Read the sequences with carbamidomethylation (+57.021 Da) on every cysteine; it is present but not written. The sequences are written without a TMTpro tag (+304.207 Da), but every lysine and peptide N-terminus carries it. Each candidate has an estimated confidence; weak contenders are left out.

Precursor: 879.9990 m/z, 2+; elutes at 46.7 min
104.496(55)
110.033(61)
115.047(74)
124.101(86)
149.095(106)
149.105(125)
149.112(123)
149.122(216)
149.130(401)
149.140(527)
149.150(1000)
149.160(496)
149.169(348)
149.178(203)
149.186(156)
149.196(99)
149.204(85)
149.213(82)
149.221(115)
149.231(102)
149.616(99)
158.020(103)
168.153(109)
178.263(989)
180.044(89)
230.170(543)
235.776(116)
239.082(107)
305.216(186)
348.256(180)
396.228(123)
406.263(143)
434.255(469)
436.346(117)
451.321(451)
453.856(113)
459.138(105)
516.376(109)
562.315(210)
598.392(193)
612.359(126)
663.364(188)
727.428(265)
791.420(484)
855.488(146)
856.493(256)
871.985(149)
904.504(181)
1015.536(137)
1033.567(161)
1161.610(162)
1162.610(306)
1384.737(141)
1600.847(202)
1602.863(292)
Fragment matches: 305.216 = cleaved tag; 406.263 = a1; 434.255 = b1; 451.321 = y1; 562.315 = b2; 598.392 = y2; 663.364 = b3; 727.428 = y3; 791.420 = b4; 855.488 = y4; 904.504 = b5; 1015.536 = b6-NH3; 1161.610 = b7
Ranked matches:
1) EQTQIQEFK - secure, 99%
Modifications: only the fixed ones; Precursor error: +1.5 ppm; Bonds covered: 8 of 8; Termini: one end was not made by the enzyme; Order not shown by the fragments: none

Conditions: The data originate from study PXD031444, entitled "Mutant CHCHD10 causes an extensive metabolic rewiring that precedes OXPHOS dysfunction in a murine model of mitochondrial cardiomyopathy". Origin (species): Mus musculus. Conditions of this sample: material: heart. Protease used: trypsin. These are HCD spectra acquired on Orbitrap Fusion Lumos.